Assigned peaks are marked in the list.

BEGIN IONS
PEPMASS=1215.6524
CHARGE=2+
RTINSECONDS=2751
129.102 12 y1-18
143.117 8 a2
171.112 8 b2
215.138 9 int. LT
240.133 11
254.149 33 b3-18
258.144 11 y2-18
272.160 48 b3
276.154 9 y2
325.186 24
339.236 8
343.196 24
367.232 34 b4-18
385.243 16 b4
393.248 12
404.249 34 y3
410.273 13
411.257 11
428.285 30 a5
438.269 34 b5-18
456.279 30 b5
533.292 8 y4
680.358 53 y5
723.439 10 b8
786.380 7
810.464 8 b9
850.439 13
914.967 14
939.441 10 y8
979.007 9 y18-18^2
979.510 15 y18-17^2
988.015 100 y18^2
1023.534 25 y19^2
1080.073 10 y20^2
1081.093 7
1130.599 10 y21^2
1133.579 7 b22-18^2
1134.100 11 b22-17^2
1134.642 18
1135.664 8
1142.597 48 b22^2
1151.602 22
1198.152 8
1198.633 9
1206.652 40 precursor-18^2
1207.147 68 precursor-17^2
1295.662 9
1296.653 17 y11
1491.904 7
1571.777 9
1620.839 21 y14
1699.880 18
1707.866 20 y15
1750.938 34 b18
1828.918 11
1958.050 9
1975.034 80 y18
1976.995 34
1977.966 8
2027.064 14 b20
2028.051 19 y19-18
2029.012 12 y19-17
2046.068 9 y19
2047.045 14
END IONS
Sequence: GLTLAPGLSPARPLFGSDFEKEK (0.99)
Precursor error: -2.1 ppm; Cleavages seen: 13 of 22; From protein: Interferon regulatory factor 2-binding protein 1 (IRF2BP1, Q8IU81); Stretches of unproven order: G1-L2, P6-L8, P10-R12, P13-F15, G16-D18

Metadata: organism=Homo sapiens. Proteolysis was carried out with trypsin. Fragmentation type: HCD.